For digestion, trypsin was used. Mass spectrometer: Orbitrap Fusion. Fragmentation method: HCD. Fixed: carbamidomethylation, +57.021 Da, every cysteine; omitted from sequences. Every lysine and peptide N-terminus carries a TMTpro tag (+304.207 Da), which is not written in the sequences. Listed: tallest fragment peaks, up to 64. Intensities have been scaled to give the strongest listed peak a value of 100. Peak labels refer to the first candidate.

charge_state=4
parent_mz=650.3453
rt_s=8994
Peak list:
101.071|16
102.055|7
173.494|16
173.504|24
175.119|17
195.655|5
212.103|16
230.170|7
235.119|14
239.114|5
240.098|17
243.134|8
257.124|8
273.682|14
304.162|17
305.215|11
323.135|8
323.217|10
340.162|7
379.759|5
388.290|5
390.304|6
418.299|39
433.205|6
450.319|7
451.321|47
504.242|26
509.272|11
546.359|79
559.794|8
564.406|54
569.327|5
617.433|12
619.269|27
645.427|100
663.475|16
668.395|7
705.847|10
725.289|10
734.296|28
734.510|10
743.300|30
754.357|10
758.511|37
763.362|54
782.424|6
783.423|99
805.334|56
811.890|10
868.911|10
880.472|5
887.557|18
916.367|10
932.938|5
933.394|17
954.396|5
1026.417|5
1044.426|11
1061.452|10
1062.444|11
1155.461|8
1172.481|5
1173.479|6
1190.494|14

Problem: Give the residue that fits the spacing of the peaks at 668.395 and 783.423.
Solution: For a gap of 115.028, the match is aspartate (D), with residue mass 115.027.

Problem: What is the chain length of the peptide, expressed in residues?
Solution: 17 residues.

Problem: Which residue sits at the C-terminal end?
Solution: Residue: lysine (K).

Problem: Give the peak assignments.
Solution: 101.071 (Imm-Q), 102.055 (Imm-E), 305.215 (cleaved tag), 340.162 (int(PNQ)), 451.321 (y1), 509.272 (b6^2), 559.794 (b7^2), 564.406 (y2), 569.327 (b2), 663.475 (y3), 668.395 (b3), 705.847 (b9^2), 734.510 (y4), 743.300 (int(PHTYED)), 754.357 (b10-H2O^2), 763.362 (b10^2), 782.424 (y11-H2O^2), 783.423 (b4), 811.890 (b11^2), 868.911 (b12^2), 880.472 (b5), 932.938 (b13^2)

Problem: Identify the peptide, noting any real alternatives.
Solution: TYVDPHTYEDPNQAVLK
Conf.: probable, 90%
Could also be: none